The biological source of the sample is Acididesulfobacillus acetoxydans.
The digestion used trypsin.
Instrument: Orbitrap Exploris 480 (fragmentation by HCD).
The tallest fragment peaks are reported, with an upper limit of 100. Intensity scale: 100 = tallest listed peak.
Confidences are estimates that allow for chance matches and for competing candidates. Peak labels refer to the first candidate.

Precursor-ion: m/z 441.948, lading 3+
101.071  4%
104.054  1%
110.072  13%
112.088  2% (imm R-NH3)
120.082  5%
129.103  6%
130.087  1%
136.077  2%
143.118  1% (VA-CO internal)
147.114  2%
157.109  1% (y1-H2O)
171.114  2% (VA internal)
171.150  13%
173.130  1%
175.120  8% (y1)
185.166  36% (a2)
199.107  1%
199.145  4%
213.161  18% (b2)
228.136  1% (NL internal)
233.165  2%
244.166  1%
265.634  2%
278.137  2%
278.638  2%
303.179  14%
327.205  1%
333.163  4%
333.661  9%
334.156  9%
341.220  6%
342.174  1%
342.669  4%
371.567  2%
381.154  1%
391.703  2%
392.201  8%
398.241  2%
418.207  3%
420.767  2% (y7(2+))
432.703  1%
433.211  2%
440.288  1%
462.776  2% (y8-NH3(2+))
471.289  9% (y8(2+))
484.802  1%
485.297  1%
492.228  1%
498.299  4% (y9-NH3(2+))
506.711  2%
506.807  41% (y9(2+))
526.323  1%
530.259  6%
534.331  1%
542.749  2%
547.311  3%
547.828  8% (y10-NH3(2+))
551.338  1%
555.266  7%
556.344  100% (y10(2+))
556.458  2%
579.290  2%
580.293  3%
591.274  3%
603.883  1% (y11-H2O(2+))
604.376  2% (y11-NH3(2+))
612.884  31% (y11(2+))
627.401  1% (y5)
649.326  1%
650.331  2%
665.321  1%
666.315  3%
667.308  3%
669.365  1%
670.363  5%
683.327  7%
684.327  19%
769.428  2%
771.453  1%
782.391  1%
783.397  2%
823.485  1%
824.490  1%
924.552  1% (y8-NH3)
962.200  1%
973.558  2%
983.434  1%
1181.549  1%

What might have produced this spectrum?
VLVATGRKPNLR
P(correct): 0.99
Likely also present: LVNDVPPK [z=2] - y1 (147.114); y2 (244.166); b3 (327.205); y3 (341.220); y4 (440.288); y6 (669.365)